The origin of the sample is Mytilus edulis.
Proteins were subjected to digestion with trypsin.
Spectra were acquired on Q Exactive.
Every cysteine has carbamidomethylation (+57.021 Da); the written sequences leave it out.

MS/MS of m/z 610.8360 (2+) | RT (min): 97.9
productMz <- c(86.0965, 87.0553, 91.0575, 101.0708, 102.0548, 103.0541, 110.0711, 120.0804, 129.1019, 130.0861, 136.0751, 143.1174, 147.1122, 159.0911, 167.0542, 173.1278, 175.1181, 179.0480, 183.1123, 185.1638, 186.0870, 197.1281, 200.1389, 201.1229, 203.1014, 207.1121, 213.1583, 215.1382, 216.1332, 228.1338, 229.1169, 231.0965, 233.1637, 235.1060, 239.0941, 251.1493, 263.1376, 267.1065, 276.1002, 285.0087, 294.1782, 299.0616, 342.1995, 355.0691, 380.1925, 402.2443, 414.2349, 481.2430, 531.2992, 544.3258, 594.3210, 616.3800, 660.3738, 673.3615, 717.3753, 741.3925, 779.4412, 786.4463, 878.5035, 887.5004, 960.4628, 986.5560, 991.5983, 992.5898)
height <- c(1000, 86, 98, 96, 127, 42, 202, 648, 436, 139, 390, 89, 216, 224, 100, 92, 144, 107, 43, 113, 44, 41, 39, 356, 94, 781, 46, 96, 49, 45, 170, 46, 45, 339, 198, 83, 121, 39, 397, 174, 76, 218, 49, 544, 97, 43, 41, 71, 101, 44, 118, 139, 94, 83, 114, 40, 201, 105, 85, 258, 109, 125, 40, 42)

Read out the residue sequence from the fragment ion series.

The uncharged mass of the precursor at m/z 610.8360 (2+) is 1219.657 Da.

For the y series, read from the C-terminus and start from water plus a proton (19.018):
y1 147.1122: +128.0944 = K
y2 294.1782: +147.0660 = F
y4 544.3258: +250.1476 = a mass that would fit H + L/I
y5 673.3615: +129.0357 = E
y6 786.4463: +113.0848 = L/I
y7 887.5004: +101.0541 = T
y8 986.5560: +99.0556 = V
From the final y ion to the full peptide (MH+): 234.11 = a mass that would fit A + Y, or F + S, or H + P

These steps get as far as <234.11>VTLE<250.1476>FK, leaving the gaps open. L is written for L/I.

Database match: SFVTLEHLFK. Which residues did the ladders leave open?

The gap of 234.11 is SF, calculated 234.100.
The gap of 250.1476 is HL, calculated 250.143.
The whole peptide comes to 1219.660 Da, against 1219.657 measured.

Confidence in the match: 0.99
Peak annotations:
y1 +K 147.11
y2 +F 294.18
y4 +HL 544.33
y5 +E 673.36
y6 +L 786.45
y7 +T 887.50
y8 +V 986.56
b2 +SF 235.11
y1-H2O 129.10
y1-NH3 130.09
a2 207.11
LEH internal 380.19
immonium L/I 86.10
immonium E 102.05
immonium H 110.07
immonium F 120.08